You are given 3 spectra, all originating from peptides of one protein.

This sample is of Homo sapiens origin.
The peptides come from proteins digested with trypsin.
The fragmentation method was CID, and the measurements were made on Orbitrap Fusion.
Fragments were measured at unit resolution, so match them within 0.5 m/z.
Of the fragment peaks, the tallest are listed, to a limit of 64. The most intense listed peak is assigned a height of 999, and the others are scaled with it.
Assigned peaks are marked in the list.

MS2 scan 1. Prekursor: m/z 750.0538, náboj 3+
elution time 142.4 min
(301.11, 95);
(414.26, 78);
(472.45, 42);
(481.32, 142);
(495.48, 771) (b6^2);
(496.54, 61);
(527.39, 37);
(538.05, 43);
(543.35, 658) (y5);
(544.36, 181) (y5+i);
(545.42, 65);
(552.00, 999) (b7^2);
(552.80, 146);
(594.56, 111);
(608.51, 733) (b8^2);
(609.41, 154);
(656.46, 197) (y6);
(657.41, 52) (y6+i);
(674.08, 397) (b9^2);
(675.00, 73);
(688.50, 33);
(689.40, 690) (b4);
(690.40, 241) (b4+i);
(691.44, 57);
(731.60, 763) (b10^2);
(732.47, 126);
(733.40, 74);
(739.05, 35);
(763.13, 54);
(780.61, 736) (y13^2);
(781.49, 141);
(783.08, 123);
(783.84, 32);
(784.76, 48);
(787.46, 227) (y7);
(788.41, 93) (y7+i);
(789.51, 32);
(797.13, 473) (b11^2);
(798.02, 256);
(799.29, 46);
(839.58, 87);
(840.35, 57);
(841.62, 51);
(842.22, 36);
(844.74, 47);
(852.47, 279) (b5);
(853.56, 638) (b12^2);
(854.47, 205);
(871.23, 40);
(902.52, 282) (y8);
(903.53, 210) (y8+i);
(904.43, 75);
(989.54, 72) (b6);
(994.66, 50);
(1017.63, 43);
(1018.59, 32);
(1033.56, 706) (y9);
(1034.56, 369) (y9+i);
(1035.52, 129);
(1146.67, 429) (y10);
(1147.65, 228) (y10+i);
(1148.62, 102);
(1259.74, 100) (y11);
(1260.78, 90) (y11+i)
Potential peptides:
* (+229.16)-NMVDYHLIMDMIPAISR (confidence 99%)

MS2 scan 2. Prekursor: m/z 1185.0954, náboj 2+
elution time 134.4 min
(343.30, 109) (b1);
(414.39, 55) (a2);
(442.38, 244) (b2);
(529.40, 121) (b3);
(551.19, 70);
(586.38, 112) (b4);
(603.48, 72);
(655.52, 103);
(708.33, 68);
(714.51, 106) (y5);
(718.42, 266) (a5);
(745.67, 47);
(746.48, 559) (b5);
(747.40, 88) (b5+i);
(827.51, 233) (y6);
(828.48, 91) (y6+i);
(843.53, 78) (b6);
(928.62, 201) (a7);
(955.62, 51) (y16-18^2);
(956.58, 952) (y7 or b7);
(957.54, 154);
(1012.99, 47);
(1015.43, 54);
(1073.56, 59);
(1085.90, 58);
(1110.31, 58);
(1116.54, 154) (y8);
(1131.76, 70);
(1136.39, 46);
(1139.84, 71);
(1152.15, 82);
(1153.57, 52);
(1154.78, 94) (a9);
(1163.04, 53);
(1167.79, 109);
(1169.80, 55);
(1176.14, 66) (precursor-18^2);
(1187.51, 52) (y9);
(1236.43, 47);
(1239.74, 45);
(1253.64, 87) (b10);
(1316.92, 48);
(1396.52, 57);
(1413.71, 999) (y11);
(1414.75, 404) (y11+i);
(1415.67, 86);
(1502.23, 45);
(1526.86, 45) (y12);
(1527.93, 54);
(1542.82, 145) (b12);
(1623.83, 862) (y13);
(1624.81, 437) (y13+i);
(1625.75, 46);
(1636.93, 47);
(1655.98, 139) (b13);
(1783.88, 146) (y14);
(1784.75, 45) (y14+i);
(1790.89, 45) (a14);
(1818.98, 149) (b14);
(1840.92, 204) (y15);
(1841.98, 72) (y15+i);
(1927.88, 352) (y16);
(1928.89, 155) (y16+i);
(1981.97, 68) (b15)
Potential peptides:
* (+229.16)-IVSGC(+57.02)PLPEAC(+57.02)ELYYVNR (confidence 99%)

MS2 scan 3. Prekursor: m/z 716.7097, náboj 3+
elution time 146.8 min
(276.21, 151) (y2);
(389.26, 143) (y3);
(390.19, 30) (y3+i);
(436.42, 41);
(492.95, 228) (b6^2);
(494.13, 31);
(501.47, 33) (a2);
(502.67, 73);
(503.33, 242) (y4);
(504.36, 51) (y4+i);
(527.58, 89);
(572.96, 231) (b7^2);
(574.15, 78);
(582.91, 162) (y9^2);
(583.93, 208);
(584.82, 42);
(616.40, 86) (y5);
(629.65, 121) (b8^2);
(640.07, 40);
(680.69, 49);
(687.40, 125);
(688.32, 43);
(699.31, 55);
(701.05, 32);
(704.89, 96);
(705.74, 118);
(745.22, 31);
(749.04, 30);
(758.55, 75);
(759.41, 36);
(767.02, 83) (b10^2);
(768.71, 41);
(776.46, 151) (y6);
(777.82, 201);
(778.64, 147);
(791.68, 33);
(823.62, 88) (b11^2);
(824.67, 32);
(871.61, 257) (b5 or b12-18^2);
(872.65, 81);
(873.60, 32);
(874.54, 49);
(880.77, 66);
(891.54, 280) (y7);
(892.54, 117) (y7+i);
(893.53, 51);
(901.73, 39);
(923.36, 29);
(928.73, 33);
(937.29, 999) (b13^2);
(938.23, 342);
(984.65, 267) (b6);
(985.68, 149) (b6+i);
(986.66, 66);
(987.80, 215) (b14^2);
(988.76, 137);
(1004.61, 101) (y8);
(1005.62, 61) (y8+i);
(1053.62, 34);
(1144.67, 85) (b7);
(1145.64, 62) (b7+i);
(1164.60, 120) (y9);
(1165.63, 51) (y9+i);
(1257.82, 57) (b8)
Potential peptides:
* (+229.16)-WLNDLLC(+57.02)LDC(+57.02)LNITR (confidence 99%)

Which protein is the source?
RNA cytidine acetyltransferase (NAT10, Q9H0A0).

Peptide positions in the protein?
WLNDLLCLDCLNITR (480-494), IVSGCPLPEACELYYVNR (495-512), NMVDYHLIMDMIPAISR (831-847).

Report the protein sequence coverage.
5% (50 of 1025 residues).